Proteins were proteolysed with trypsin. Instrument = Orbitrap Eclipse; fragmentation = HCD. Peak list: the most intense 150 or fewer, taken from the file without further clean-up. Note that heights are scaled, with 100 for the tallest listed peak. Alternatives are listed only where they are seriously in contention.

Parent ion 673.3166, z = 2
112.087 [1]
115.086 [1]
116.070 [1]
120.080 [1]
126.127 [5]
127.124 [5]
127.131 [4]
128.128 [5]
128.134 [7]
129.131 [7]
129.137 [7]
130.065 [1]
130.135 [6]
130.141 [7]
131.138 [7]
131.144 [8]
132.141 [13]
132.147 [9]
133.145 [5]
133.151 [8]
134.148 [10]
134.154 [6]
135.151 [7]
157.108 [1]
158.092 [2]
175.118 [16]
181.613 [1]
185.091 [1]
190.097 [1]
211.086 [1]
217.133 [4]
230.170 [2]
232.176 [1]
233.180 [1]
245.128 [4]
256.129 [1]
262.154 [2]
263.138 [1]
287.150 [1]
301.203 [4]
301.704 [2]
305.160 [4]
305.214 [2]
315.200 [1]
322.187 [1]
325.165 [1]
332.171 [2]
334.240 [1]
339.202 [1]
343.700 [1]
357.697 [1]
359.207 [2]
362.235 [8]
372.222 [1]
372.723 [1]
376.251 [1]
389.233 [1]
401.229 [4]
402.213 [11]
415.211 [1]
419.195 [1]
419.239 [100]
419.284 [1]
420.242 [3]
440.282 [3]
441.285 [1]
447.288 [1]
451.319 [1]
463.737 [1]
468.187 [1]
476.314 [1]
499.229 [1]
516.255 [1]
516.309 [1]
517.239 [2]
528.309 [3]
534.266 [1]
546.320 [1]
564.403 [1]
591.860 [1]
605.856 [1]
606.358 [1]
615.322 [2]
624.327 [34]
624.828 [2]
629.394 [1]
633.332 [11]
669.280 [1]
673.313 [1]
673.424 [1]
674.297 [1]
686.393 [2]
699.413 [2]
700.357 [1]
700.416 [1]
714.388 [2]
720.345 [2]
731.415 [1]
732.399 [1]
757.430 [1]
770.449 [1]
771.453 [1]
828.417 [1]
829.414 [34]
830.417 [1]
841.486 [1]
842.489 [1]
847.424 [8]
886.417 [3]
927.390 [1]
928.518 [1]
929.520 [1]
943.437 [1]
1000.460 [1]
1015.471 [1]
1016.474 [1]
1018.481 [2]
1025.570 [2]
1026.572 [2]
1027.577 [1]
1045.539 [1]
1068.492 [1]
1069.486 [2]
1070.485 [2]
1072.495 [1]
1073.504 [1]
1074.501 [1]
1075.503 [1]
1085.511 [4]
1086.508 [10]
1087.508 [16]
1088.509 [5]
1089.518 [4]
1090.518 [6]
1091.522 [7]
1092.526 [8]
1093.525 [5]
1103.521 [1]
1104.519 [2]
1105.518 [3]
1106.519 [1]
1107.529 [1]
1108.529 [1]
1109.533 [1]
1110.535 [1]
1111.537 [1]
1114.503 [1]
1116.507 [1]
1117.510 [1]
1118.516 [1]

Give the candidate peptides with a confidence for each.
[TMTpro]-GPS[Phospho]WDPFR
Confidence in the match: 0.99
Close rivals: none close

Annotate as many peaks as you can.
112.087 = imm(R-NH3) | 120.080 = imm(F) | 126.127 = reporter ion | 127.124 = reporter ion | 127.131 = reporter ion | 128.128 = reporter ion | 128.134 = reporter ion | 129.131 = reporter ion | 129.137 = reporter ion | 130.135 = reporter ion | 130.141 = reporter ion | 131.138 = reporter ion | 131.144 = reporter ion | 132.141 = reporter ion | 132.147 = reporter ion | 133.145 = reporter ion | 133.151 = reporter ion | 134.148 = reporter ion | 134.154 = reporter ion | 135.151 = reporter ion | 157.108 = y1-H2O | 158.092 = y1-NH3 | 175.118 = y1 | 217.133 = internal PF-CO | 245.128 = internal PF | 305.160 = y2-NH3 | 305.214 = cleaved tag | 322.187 = y2 | 334.240 = a1 | 362.235 = b1 | 401.229 = y3-H2O | 402.213 = y3-NH3 | 419.239 = y3 | 420.242 = y3 13C | 516.255 = y4-H2O | 517.239 = y4-NH3 | 528.309 = b3-H3PO4 | 534.266 = y4 | 624.327 = p-H3PO4 2+ | 624.828 = p-H3PO4 2+ 13C | 673.313 = p 2+ | 714.388 = b4-H3PO4 | 720.345 = y5 | 829.414 = b5-H3PO4 | 830.417 = b5-H3PO4 13C | 886.417 = y7-H3PO4 | 927.390 = b5